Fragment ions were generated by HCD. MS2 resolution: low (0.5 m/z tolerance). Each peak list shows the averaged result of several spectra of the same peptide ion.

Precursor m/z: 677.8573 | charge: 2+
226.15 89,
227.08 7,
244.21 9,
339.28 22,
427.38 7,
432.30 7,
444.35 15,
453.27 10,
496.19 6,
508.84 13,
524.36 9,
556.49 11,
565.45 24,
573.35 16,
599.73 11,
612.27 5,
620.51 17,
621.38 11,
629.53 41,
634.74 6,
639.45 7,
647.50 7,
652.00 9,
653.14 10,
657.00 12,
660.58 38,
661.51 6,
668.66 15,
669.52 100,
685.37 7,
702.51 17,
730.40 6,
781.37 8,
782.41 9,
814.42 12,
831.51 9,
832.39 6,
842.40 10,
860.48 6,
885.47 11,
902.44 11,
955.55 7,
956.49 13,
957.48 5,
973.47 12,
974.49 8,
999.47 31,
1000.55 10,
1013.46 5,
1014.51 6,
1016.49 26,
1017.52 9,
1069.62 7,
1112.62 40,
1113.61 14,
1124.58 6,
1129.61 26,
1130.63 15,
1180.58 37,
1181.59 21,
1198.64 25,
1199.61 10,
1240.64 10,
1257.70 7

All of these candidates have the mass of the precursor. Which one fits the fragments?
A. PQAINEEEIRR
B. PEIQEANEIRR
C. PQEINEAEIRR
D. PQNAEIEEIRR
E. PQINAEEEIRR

Candidate E.

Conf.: confident
Ions assigned:
226.15  b2
339.28  b3
427.38  y3-NH3
444.35  y3
453.27  b4
508.84  y8++
524.36  b5
556.49  y9-H2O++ or y4-NH3
565.45  y9++
573.35  y4
620.51  y10-H2O++
629.53  y10++
685.37  y5-NH3
702.51  y5
782.41  b7
814.42  y6-NH3
831.51  y6
832.39  y6 isotope
885.47  y7-NH3
902.44  y7
999.47  y8-NH3
1000.55  y8-NH3 isotope
1016.49  y8
1017.52  y8 isotope
1112.62  y9-NH3
1113.61  y9-NH3 isotope
1129.61  y9
1130.63  y9 isotope
1180.58  b10
1181.59  b10 isotope
1240.64  y10-NH3
1257.70  y10